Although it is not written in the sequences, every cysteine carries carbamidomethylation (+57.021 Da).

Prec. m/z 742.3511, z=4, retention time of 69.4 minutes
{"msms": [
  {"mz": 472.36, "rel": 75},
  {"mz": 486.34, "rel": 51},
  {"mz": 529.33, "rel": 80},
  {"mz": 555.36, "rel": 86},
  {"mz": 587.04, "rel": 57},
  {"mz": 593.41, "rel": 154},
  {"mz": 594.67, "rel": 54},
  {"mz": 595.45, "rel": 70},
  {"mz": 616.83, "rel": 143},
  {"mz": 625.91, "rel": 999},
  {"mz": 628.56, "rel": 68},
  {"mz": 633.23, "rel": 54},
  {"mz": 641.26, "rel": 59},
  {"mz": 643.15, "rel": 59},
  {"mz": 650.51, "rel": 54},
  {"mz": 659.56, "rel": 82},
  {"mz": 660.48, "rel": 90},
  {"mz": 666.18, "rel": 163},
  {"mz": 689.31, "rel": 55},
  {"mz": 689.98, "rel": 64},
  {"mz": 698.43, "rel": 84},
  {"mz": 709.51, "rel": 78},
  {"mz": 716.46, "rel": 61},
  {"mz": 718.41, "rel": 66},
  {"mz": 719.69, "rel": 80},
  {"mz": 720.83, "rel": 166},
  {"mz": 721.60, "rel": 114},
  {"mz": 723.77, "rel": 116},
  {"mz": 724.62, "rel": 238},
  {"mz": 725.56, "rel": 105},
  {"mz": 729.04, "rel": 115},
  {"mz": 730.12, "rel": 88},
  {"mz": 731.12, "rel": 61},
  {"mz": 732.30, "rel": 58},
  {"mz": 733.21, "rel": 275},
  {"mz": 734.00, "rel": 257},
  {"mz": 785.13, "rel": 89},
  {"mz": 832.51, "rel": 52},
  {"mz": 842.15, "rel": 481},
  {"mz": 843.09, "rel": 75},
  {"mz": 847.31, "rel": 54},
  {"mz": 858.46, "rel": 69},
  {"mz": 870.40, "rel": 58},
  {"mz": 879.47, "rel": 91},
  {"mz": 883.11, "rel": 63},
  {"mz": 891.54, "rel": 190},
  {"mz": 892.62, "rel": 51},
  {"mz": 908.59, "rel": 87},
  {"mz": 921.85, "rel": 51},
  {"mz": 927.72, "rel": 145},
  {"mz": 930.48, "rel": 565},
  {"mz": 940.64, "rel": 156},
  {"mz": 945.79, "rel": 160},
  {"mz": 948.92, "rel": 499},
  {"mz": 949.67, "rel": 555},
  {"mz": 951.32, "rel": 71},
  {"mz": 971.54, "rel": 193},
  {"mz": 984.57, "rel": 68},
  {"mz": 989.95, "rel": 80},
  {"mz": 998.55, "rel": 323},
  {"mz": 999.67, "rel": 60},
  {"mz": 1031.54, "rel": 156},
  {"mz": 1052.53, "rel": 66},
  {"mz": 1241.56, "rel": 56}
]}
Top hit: VSSKPEDDLVDVNQCNTNSDRHPILN
Probability: 99%
Modifications: only the fixed ones
Calculated mass: 2965.3836 Da
Share of listed intensity explained: 30%
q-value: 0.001
Ions assigned: 948.92 y16++ | 842.15 y14++ | 998.55 y17++ | 971.54 b9 | 891.54 y15++ | 720.83 y12++ | 666.18 y17+++ | 945.79 b25+++ | 593.41 y5 | 927.72 y24+++ | 785.13 y13++ | 858.46 b8 | 486.34 b9++

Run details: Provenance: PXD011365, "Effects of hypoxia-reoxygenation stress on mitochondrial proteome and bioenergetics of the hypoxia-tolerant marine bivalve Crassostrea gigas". organism=Magallana gigas. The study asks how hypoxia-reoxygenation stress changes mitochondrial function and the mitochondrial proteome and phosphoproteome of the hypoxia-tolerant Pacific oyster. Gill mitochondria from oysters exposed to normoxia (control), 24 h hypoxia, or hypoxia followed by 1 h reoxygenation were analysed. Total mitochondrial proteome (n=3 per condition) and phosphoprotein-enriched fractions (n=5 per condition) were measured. Sample details: material: gill mitochondria; extract: phosphoprotein-enriched mitochondrial proteins. Digested with trypsin. The fragments were produced by CID. Fragments were measured at unit resolution, so match them within 0.5 m/z.